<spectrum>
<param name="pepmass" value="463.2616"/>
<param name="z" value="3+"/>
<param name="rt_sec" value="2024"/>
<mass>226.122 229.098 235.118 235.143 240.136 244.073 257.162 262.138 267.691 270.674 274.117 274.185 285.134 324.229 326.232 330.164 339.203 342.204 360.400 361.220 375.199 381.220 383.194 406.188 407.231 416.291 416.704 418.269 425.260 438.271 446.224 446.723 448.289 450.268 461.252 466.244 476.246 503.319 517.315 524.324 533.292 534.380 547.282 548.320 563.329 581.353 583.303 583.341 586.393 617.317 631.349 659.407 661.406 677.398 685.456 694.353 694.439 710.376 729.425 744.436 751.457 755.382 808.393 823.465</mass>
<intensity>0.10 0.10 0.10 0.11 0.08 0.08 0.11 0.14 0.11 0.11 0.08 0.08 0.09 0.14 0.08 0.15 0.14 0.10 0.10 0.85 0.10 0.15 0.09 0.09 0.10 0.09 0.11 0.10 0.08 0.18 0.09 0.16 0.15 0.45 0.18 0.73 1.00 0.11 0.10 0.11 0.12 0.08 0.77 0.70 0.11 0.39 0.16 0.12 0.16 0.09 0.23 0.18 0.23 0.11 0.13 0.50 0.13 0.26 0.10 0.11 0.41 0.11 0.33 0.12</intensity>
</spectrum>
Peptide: QKPIINFADSVR, probability 0.99
Modified residues: none
Matched intensity: 37%
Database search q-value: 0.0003
Neutral mass: 1386.763 Da
Peak assignments: 476.246 y4, 361.220 y3, 547.282 y5, 694.353 y6, 450.268 b4-NH3, 808.393 y7, 438.271 int PIIN, 324.229 int PII, 339.203 b6-NH3++, 677.398 b6-NH3, 257.162 b2, 274.185 y2, 240.136 b2-NH3

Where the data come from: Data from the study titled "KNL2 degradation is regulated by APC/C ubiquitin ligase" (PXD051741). The specimen is from Arabidopsis thaliana. Recorded for this sample: extract: IgG bead affinity purification, in-gel tryptic digest. enzyme=trypsin. The instrument was maXis.